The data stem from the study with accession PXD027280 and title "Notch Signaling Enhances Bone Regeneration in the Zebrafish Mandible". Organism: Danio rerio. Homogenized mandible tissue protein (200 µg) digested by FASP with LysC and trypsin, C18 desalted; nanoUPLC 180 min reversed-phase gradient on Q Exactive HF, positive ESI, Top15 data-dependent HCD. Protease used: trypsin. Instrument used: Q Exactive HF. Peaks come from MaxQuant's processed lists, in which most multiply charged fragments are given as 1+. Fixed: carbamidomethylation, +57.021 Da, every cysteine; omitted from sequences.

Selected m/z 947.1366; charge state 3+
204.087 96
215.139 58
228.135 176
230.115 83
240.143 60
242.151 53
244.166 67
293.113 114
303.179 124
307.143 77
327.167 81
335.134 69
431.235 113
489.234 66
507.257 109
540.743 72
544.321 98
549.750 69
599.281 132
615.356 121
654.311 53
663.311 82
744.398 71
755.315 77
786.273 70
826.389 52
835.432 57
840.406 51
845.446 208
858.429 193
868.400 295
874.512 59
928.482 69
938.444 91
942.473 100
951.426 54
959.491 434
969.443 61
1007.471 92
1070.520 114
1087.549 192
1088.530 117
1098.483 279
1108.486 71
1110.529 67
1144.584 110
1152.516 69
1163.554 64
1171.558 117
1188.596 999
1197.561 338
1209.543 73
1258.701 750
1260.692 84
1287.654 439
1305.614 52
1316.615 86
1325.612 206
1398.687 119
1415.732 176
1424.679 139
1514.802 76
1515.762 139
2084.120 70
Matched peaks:
215.14 IT internal
228.14 VQ internal
230.12 TQ internal
242.15 QI internal
303.18 y3
431.24 y4
540.74 b9-H2O^2+
544.32 y5
549.75 b9^2+
599.28 b10^2+
615.36 y6
654.31 b11-H2O^2+
663.31 b11^2+
744.40 y7
755.32 b6
840.41 a7
845.45 y8
868.40 b7
942.47 y9-NH3
951.43 b8-H2O
959.49 y9
969.44 b8
1070.52 y10-NH3
1087.55 y10
1098.48 b9
1171.56 y11-NH3
1188.60 y11
1197.56 b10
1287.65 y12
1325.61 b11
1398.69 y13-NH3
1415.73 y13
1424.68 b12
1514.80 y14
Leading candidate: AW(+15.99)HESQITEVQVQVTQNTEALQGAR
Match confidence: 0.65
Measured neutral mass: 2838.388 Da